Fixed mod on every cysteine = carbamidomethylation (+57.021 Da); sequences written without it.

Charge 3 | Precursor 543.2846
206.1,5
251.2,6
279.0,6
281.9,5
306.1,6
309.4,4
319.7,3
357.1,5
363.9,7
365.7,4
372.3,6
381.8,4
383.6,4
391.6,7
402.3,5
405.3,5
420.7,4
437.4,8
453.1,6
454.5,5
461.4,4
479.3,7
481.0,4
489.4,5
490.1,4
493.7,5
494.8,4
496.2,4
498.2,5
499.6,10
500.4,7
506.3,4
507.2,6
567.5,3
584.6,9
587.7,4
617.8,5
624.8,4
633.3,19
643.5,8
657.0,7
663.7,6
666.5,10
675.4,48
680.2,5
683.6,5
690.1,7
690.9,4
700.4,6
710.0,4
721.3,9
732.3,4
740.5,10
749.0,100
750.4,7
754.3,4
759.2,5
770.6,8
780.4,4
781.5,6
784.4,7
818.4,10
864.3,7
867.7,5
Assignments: y6 at 633.3 | y8 +GQ at 818.4 | y12^2 at 675.4 | y13^2 +F at 749.0 | y13^3 at 499.6 | b2 +MF at 279.0 | y12-H2O^2 at 666.5
Proposed sequence: MFDRIFGQANTSLK
How sure: 99%
Modifications: none | Elemental formula: C72H114N20O21S | Calculated monoisotopic mass: 1626.8188 Da | Mass error: +8.1 ppm | Explained intensity: 39% | Bond coverage: 4 of 13 | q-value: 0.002 | Protein match: Long-chain-fatty-acid--CoA ligase 1 (Acsl1, P41216) | Protein positions: 374-387 | Neutral mass: 1626.832 Da | Order not fixed by the main ion series: D3-F6, G7-Q8, A9-K14

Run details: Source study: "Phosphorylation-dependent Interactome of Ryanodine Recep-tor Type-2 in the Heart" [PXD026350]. The material is from Mus musculus. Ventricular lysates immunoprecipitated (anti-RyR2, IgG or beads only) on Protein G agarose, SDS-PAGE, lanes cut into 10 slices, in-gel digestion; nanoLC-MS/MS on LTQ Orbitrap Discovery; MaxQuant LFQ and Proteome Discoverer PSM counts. Digested with trypsin. Instrument: LTQ Orbitrap Discovery, CID. Fragment masses are of low resolution, good to about 0.5 m/z.